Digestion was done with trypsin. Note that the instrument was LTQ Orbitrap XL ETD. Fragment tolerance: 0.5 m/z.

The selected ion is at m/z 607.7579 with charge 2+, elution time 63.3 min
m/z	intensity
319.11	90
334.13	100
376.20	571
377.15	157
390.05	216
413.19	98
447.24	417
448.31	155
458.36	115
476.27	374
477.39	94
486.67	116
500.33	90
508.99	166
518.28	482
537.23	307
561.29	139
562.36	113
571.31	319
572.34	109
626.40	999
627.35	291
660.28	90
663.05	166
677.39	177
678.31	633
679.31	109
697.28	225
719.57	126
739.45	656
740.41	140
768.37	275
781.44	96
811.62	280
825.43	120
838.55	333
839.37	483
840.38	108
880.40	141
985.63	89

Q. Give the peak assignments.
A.
* 319.11 = y(3)
* 376.20 = y(4)
* 447.24 = y(5)
* 518.28 = y(6)
* 678.31 = y(7)
* 825.43 = y(8)
* 413.19 = y(8)++
* 486.67 = y(9)++
* 390.05 = b(3)
* 537.23 = b(4)
* 697.28 = b(5)
* 768.37 = b(6)
* 839.37 = b(7)
* 660.28 = y(7)-H2O
* 377.15 = y(4) isotope
* 448.31 = y(5) isotope
* 679.31 = y(7) isotope
* 840.38 = b(7) isotope

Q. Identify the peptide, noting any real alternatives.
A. (pyro)-QMFFC(cam)AAGGSR
How sure: 99%
Lower-ranked matches: n/a

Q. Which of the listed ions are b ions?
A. b3, b4, b5, b6 and b7.

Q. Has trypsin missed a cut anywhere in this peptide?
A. Count: 0.

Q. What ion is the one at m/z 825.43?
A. It is y(8) at m/z 825.43: the last 8 residues (FCAAGGSR), charge 1+.